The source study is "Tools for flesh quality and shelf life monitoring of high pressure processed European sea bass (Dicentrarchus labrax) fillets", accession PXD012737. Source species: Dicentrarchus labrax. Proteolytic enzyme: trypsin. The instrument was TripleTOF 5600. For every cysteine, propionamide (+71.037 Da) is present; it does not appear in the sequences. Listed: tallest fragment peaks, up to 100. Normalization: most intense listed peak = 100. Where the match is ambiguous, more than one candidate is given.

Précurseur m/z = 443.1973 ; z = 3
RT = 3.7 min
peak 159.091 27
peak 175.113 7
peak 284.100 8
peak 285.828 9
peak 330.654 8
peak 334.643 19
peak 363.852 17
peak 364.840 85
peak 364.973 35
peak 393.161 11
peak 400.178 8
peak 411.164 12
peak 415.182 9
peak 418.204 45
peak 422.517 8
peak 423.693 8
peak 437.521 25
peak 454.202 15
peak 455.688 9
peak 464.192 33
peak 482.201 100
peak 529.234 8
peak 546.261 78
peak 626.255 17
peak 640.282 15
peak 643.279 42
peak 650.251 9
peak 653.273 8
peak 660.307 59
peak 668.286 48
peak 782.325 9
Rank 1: HGESAWNQENR
Estimated confidence: secure
Error: -0.0 ppm; Explained intensity: 72%; Backbone bonds with an ion: 5 of 10; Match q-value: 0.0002; Observed mass: 1326.570 Da; Stretches of unproven order: H1-S4, E9-R11
Annotation: y3 +ENR at 418.20, y4 +Q at 546.26, y5 +N at 660.31, y5++ at 330.65, y6++ +W at 423.69, b4 at 411.16, b5 +A at 482.20, b6 +W at 668.29, b6++ at 334.64, b7 +N at 782.33, b8++ +Q at 455.69, y4-NH3 at 529.23, y5-NH3 at 643.28, y6-NH3++ at 415.18, b5-H2O at 464.19, a5 at 454.20, a6 at 640.28, prec-NH3+++ at 437.52, immonium W at 159.09